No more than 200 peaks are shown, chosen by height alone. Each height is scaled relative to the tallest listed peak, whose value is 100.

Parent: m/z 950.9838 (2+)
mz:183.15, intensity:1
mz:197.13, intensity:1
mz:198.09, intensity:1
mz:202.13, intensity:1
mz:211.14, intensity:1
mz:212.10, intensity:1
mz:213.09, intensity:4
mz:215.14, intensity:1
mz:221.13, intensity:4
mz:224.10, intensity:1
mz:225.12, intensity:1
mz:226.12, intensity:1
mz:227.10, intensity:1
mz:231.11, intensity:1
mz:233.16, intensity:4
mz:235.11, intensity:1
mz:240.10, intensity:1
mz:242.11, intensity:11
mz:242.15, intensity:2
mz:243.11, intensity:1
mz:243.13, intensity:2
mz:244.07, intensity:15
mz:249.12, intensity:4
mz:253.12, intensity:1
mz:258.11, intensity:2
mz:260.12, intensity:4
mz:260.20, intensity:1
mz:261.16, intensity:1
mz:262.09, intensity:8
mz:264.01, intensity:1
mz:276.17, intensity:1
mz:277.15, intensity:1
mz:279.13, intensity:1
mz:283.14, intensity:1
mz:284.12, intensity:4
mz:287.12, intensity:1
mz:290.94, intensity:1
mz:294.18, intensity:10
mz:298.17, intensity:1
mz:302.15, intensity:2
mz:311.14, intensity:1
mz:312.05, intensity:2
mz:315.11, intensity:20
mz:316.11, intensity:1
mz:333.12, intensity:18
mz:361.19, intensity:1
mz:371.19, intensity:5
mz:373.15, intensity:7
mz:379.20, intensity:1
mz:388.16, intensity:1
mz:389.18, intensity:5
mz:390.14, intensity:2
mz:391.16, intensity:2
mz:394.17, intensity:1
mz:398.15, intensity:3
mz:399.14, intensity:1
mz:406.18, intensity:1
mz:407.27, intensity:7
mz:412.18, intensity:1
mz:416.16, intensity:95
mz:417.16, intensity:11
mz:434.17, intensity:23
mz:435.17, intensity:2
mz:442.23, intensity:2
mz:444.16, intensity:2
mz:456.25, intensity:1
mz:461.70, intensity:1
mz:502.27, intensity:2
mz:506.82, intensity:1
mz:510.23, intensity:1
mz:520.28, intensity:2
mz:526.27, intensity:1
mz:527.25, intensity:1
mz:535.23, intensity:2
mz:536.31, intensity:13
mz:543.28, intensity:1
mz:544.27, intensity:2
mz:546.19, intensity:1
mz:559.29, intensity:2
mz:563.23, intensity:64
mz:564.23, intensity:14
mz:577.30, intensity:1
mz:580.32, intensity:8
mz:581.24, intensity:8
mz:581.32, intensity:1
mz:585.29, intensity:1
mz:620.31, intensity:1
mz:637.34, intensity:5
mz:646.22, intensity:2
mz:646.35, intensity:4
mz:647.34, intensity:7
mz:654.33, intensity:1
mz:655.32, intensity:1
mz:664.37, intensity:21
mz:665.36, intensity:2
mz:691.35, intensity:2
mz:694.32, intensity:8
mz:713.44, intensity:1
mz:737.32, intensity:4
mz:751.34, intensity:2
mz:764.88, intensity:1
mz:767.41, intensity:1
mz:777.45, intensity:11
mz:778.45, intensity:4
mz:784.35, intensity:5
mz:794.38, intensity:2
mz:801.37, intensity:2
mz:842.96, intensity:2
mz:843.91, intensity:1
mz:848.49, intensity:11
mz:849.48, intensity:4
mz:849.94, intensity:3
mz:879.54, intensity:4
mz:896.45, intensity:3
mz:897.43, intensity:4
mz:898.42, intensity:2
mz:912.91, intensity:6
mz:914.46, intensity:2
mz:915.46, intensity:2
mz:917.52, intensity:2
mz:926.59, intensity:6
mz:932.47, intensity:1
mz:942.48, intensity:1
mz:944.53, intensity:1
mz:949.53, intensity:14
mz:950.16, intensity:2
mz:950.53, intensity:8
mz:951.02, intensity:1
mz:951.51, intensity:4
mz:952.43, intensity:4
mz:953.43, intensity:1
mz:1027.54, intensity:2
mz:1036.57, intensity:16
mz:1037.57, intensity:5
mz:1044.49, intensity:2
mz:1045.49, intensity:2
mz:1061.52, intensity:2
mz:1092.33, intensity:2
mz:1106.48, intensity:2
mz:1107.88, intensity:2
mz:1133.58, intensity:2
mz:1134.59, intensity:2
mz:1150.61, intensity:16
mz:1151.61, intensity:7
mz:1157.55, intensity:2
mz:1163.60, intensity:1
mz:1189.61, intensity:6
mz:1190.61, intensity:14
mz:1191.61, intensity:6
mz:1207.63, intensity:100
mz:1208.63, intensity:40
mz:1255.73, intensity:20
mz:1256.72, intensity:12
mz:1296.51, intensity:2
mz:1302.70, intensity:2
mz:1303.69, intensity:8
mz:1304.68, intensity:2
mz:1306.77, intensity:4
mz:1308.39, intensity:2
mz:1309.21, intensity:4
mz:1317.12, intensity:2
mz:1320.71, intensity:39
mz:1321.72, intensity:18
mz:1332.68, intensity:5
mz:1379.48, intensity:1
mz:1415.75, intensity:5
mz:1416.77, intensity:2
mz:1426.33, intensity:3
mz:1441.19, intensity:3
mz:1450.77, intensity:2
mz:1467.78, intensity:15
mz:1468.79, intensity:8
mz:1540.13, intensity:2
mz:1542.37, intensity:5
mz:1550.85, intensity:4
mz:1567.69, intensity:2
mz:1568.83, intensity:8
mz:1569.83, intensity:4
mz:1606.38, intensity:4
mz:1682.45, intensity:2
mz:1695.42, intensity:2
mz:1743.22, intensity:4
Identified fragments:
  294.18 y(2)
  407.27 y(3)
  536.31 y(4)
  664.37 y(5)
  777.45 y(6)
  848.49 y(7)
  1036.57 y(9)
  1150.61 y(10)
  1207.63 y(11)
  1320.71 y(12)
  1467.78 y(13)
  1568.83 y(14)
  262.09 b(2)
  333.12 b(3)
  434.17 b(4)
  581.24 b(5)
  694.32 b(6)
  751.34 b(7)
  276.17 y(2)-H2O
  277.15 y(2)-NH3
  646.35 y(5)-H2O
  647.34 y(5)-NH3
  1133.58 y(10)-NH3
  1189.61 y(11)-H2O
  1190.61 y(11)-NH3
  1302.70 y(12)-H2O
  1303.69 y(12)-NH3
  1450.77 y(13)-NH3
  198.09 b(2)-CH4SO
  244.07 b(2)-H2O
  315.11 b(3)-H2O
  416.16 b(4)-H2O
  563.23 b(5)-H2O
  406.18 a(4)
  215.14 internal EL-CO
  221.13 internal TF-CO
  225.12 internal EL-H2O
  231.11 internal TF-H2O
  233.16 internal FI-CO
  240.10 internal QE-H2O
  242.11 internal STA-H2O
  242.15 internal IQ
  243.13 internal EL
  249.12 internal TF
  258.11 internal QE
  260.12 internal STA
  261.16 internal FI
  371.19 internal IQE
  442.23 internal AIQE
  316.11 b(3)-H2O isotope
  417.16 b(4)-H2O isotope
  435.17 b(4) isotope
  564.23 b(5)-H2O isotope
  778.45 y(6) isotope
  1037.57 y(9) isotope
  1151.61 y(10) isotope
  1208.63 y(11) isotope
  1321.72 y(12) isotope
  1468.79 y(13) isotope
  1569.83 y(14) isotope
Peptide candidates:
* [+43.0058]-M[+15.9949]AATFIGNSTAIQELFK	99%
Modifications: carbamylation on the N-terminus and oxidation on M1; Monoisotopic mass: 1899.9400 Da; Precursor mass error: +6.8 ppm; Intensity explained: 70%; Source protein: Tubulin beta-4A chain (TUBB4A, P04350); Precursor neutral mass: 1899.953 Da; Residues whose order the peaks leave open: M1-A2, S9-T10, F16-K17

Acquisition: The biological source of the sample is Homo sapiens. Experimental condition: material: cell lysate tryptic digest; method: 1D RP UHPLC-MS/MS, 480 min gradient. Proteins were digested with trypsin. For these spectra the fragmentation method was HCD.